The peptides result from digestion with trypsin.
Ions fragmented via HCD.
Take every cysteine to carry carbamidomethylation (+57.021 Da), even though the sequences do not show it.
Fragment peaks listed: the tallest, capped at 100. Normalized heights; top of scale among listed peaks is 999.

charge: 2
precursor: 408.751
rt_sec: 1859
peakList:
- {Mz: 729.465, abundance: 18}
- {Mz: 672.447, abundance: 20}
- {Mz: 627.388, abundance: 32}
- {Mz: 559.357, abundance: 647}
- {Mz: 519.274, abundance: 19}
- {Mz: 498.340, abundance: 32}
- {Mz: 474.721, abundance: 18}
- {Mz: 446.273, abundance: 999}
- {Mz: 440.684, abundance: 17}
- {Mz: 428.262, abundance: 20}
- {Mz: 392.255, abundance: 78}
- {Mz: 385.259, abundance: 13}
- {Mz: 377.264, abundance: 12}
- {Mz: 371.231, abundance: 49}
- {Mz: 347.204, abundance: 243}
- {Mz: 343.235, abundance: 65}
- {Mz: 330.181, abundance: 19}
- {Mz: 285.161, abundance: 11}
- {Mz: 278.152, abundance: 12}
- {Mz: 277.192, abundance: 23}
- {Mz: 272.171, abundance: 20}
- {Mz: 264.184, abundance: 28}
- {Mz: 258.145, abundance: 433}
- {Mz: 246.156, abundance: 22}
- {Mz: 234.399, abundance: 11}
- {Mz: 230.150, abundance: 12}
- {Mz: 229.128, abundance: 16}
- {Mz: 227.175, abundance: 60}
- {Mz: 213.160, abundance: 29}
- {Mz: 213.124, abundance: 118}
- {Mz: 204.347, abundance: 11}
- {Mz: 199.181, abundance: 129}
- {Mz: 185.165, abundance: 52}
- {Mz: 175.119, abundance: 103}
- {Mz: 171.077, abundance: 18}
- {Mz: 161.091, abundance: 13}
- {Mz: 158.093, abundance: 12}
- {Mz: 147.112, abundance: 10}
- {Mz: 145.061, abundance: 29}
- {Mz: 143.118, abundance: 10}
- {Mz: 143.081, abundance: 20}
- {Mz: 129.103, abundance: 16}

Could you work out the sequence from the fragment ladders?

The precursor at m/z 408.751 with charge 2+ has a neutral mass of 815.487 Da.

Start at 19.018 (water plus a proton) and follow the y series from the C-terminus:
y1 175.119: +156.101 = R
y2 246.156: +71.037 = A
y3 347.204: +101.048 = T
y4 446.273: +99.069 = V
y5 559.357: +113.084 = L/I
y6 672.447: +113.090 = L/I
y7 729.465: +57.018 = G
MH+ minus the last y ion: 87.03 = S

In the b series, reading runs from the N-terminus and begins at a proton (1.007):
b2 145.061: +144.054 = tentatively G + S, order unknown
b3 258.145: +113.084 = L/I
b4 371.231: +113.086 = L/I

Answer: the peptide is SGLIVTAR, with calculated mass 815.487 Da. The masses do not tell L from I, so that choice is not read from the ladders.

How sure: 99%
Marked peaks:
b(2)	145.061
y(1)-17	158.093
y(1)	175.119
IV-28 internal	185.165
LI-28 internal	199.181
IV internal	213.160
LI internal	227.175
y(2)-17	229.128
a(3)	230.150
y(2)	246.156
b(3)	258.145
y(3)-17	330.181
a(4)	343.235
y(3)	347.204
b(4)	371.231
y(4)-18	428.262
y(4)	446.273
y(5)	559.357
y(6)	672.447
y(7)	729.465